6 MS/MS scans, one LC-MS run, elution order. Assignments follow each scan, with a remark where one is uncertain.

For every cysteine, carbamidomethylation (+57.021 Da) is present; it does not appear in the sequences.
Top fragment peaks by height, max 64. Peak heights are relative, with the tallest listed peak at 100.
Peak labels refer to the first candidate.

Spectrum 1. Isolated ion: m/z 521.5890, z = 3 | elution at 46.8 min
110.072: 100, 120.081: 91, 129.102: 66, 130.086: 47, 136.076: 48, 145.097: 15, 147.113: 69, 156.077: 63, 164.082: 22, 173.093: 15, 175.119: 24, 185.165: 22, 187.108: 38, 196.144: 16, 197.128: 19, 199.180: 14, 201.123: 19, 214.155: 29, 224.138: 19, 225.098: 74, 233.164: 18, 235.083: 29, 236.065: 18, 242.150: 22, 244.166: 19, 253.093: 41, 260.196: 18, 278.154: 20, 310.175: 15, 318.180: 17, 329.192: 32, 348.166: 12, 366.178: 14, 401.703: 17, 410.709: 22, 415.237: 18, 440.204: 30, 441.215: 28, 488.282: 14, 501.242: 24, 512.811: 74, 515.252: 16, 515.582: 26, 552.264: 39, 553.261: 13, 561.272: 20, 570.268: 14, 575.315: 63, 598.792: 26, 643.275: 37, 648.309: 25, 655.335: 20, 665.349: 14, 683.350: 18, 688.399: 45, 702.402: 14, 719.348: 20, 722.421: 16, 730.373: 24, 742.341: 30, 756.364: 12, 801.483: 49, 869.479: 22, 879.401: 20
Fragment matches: 110.07 imm H; 120.08 imm F; 129.10 y1-H2O+; 130.09 y1-NH3+; 136.08 imm Y; 147.11 y1+; 187.11 internal-VS; 225.10 a2+; 235.08 b2-H2O+; 236.07 b2-NH3+; 253.09 b2+; 278.15 y2+; 318.18 internal-IFG; 348.17 b3-H2O+; 366.18 b3+; 401.70 b7-H2O++; 410.71 b7++; 440.20 y7++; 441.22 y3+; 515.25 precursor-H2O+++; 515.58 precursor-NH3+++; 561.27 b10++; 570.27 b5+; 598.79 y10++; 643.28 y5+; 655.34 y11++; 683.35 b6+; 742.34 y6+; 879.40 y7+
Plausible peptides:
  N[Deamidated]HIFGIHVSDYMK with an M+1 precursor [0.90]
Protein's organism: Psylliodes chrysocephalus

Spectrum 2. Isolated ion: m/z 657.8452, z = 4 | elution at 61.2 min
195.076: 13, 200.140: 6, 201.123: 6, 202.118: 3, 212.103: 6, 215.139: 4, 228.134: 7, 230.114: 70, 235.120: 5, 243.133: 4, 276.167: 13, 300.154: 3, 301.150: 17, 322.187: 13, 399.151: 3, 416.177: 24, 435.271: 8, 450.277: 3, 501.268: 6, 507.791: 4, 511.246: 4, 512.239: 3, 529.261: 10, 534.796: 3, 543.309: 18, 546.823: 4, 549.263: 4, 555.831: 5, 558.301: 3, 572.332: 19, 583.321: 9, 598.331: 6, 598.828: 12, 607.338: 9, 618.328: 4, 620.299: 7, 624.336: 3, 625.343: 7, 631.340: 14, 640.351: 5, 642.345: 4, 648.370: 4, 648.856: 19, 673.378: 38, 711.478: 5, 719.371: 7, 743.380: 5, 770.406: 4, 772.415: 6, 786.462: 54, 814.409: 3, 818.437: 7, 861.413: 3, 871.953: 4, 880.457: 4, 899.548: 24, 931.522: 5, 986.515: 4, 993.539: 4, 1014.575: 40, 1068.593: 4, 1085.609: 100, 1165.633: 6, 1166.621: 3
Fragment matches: 276.17 y2+; 534.80 y10++; 549.26 y5+; 583.32 y11++; 607.34 b6-H2O+; 620.30 y6+; 625.34 b6+; 719.37 y7+; 772.42 b7+; 818.44 y8+; 931.52 y9+; 1165.63 y11+
Plausible peptides:
  FLAHGVFTSEEMLPHLVVAASDTR with an M+1 precursor [0.90]
Protein's organism: Psylliodes chrysocephalus

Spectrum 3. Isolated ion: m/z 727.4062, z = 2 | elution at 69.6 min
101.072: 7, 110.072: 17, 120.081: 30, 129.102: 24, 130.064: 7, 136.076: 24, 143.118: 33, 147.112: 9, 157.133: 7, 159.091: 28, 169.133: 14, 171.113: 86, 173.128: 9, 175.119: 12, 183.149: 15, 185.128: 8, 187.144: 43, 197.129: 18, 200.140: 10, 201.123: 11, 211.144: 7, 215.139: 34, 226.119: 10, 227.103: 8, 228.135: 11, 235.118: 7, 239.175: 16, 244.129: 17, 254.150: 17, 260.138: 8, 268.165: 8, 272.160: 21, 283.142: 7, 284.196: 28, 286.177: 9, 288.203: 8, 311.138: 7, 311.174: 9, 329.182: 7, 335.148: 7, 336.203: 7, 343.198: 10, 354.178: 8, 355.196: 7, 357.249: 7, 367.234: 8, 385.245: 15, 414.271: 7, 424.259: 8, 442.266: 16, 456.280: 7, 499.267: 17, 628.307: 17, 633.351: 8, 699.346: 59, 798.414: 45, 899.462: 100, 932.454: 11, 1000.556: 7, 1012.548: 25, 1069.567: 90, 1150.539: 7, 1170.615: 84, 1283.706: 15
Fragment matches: 120.08 imm F; 136.08 imm Y; 143.12 a2+; 157.13 internal-AL-CO; 171.11 b2+; 173.13 internal-TV-CO; 185.13 internal-AL; 187.14 internal-LT-CO; 197.13 internal-LT-H2O; 201.12 internal-TV; 215.14 internal-LT; 254.15 internal-LTG-H2O; 268.17 internal-ALT-H2O; 272.16 internal-LTG; 283.14 internal-YF-CO; 284.20 b3+; 286.18 internal-ALT; 311.14 internal-YF; 336.20 y2+; 343.20 internal-ALTG; 357.25 a4+; 367.23 b4-H2O+; 385.25 b4+; 414.27 a5+; 424.26 b5-H2O+; 442.27 b5+; 499.27 y3+; 628.31 y4+; 633.35 y11-H2O++; 699.35 y5+; 798.41 y6+; 899.46 y7+; 1012.55 y8+; 1069.57 y9+; 1170.62 y10+; 1283.71 y11+
Plausible peptides:
  VALTGLTVAEYFR[Methyl] [0.50]
  VALTGLTVAE[Methyl]YFR [0.10]

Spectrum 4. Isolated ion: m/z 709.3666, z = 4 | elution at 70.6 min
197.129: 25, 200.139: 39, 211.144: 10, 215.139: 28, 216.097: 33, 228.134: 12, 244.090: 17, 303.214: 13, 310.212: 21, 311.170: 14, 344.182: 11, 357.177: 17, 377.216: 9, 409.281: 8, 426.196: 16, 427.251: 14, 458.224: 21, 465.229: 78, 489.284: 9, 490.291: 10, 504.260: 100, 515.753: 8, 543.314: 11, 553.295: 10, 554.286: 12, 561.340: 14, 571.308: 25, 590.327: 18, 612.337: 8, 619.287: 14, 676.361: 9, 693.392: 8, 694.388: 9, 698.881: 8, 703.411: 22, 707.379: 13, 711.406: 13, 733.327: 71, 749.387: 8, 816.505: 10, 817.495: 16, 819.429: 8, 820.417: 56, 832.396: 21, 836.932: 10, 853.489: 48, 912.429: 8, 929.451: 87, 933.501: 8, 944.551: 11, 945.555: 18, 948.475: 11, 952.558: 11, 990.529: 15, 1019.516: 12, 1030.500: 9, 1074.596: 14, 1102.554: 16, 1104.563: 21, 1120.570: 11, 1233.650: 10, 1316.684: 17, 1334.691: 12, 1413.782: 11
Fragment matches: 197.13 b2-H2O+; 200.14 internal-NL-CO; 211.14 internal-LP; 215.14 b2+; 228.13 internal-NL; 311.17 internal-PVN; 344.18 b3+; 357.18 internal-IEN; 426.20 internal-PVND; 458.22 b4+; 465.23 y8++; 504.26 y4+; 515.75 y9++; 543.31 a5+; 553.30 b5-H2O+; 554.29 b5-NH3+; 571.31 b5+; 619.29 y5+; 733.33 y6+; 832.40 y7+; 836.93 b16-H2O++; 912.43 y8-NH3+; 929.45 y8+; 1030.50 y9+
Plausible peptides:
  TIENLPEGLTAHLEATLTPVNDPTMR with an M+1 precursor [0.90]
Protein's organism: Psylliodes chrysocephalus

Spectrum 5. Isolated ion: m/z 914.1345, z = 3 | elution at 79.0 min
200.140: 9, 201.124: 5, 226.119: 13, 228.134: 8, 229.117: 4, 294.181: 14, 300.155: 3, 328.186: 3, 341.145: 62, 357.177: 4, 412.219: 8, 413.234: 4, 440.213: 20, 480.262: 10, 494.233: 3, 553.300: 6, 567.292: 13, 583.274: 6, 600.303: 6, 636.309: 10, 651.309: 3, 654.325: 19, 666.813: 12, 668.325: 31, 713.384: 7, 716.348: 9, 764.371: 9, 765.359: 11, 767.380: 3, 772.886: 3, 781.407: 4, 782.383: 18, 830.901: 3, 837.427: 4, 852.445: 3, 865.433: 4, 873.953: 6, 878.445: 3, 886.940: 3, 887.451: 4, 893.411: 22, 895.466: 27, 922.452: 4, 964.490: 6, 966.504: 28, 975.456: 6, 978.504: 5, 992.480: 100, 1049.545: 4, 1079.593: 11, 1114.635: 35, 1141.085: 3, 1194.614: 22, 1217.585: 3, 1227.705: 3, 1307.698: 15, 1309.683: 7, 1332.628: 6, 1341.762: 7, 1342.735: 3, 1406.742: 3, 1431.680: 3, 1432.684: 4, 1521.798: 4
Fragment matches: 200.14 a2+; 201.12 internal-EV-CO; 226.12 internal-PQ; 228.13 b2+; 229.12 internal-EV; 294.18 y2+; 300.16 internal-DLA; 328.19 internal-DVL; 341.15 internal-PQD; 357.18 b3+; 440.21 internal-VPQD; 480.26 y3+; 494.23 internal-HQEV; 553.30 internal-PQDVL; 567.29 y4+; 636.31 b6+; 654.33 y5+; 666.81 b12++; 668.33 internal-PQDVLD; 716.35 b13++; 764.37 b7+; 765.36 y6-NH3+; 772.89 b14++; 782.38 y6+; 873.95 y15++; 878.45 y7-NH3+; 886.94 b16++; 893.41 b8+; 895.47 y7+; 964.49 a9+; 966.50 y8+; 975.46 b9-NH3+; 992.48 b9+; 1079.59 y9+; 1194.61 y10+; 1217.59 b11+; 1307.70 y11+; 1332.63 b12+; 1431.68 b13+; 1432.68 b13+ isotope; 1521.80 y13+
Plausible peptides:
  NLEAAHQEVPQDVLDLALQSSWFK with an M+2 precursor [0.99]
Protein's organism: Psylliodes chrysocephalus

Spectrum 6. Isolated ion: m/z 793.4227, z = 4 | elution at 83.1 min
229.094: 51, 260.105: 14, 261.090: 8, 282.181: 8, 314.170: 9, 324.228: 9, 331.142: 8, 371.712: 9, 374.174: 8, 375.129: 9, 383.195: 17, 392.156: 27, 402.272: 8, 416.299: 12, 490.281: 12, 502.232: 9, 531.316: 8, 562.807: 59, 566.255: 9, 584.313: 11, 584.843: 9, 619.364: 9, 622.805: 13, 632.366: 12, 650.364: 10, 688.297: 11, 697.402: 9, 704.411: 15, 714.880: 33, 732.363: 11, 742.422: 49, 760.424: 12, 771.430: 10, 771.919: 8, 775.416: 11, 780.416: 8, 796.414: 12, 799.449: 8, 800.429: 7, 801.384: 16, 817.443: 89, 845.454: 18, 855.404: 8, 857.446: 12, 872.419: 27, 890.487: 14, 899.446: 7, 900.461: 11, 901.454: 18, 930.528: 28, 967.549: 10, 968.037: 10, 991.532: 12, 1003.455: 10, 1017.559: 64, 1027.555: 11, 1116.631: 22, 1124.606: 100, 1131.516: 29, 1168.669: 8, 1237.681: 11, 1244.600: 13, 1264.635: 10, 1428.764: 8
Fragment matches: 229.09 b2+; 324.23 internal-IIP; 371.71 y6++; 374.17 internal-LME; 375.13 b3-NH3+; 383.20 internal-PGID; 392.16 b3+; 416.30 y3+; 562.81 y10++; 584.31 internal-PLLME; 742.42 y6+; 780.42 b14++; 857.45 y7+; 901.45 b16-H2O++; 967.55 y17++; 1027.56 y9+; 1124.61 y10+; 1237.68 y11+
Plausible peptides:
  NNYPEGPTHIIPLLMELLPGIDPNDIRK with an M+1 precursor [0.90]
Protein's organism: Psylliodes chrysocephalus

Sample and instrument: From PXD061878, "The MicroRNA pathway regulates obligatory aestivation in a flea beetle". Source species: Psylliodes chrysocephalus. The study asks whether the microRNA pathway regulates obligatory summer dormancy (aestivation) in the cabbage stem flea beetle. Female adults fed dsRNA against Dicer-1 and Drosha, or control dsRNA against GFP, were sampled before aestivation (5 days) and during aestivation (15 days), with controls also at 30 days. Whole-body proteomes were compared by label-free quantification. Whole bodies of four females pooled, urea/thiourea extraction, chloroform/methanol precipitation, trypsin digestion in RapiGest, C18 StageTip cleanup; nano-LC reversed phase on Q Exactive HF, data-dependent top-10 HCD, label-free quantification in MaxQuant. Proteolytic enzyme: trypsin. Ion dissociation was performed by HCD.